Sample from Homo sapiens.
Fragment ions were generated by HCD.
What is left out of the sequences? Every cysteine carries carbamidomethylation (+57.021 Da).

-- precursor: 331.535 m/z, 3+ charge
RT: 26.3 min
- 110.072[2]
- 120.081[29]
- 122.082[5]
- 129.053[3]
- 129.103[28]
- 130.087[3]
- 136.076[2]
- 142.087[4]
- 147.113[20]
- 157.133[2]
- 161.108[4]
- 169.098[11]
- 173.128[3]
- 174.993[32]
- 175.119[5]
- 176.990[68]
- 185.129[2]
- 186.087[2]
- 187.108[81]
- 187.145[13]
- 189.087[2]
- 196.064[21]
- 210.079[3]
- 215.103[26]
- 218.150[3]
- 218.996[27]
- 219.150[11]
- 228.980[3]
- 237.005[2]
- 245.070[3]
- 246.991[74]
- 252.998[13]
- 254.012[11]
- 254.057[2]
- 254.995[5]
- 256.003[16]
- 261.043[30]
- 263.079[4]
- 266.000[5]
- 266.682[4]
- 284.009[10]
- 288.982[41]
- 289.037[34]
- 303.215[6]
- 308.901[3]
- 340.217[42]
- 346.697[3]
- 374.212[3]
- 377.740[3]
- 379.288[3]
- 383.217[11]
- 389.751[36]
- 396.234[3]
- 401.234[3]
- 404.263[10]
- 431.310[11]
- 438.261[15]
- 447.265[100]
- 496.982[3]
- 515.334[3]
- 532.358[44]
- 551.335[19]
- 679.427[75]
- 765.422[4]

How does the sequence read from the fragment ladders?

Neutral mass 991.583 Da (precursor m/z 331.535, 3+).

From the C-terminus, the y series, with water plus one proton (19.018) as its origin:
y1 147.113: +128.095 = K
y2 303.215: +156.102 = R
y3 431.310: +128.095 = K
y4 532.358: +101.048 = T
y5 679.427: +147.069 = F
The whole peptide (MH+) lies 313.16 above the last y ion, matching a gap of unknown composition

Sequence with mass gaps: [gap 313.16]FTKRK.

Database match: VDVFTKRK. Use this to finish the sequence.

VDV accounts for the 313.16 gap (calc. 313.164).
Whole peptide: calculated 991.581 Da, measured 991.583.

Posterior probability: 99%
Fragment annotation:
m/z 147.11: y1 +K
m/z 303.22: y2 +R
m/z 431.31: y3 +K
m/z 532.36: y4 +T
m/z 266.68: y4++
m/z 679.43: y5 +F
m/z 340.22: y5++
m/z 389.75: y6++ +V
m/z 447.27: y7++ +D
m/z 215.10: b2 +VD
m/z 129.10: y1-H2O
m/z 130.09: y1-NH3
m/z 515.33: y4-NH3
m/z 438.26: y7-H2O++
m/z 187.11: a2
m/z 120.08: immonium F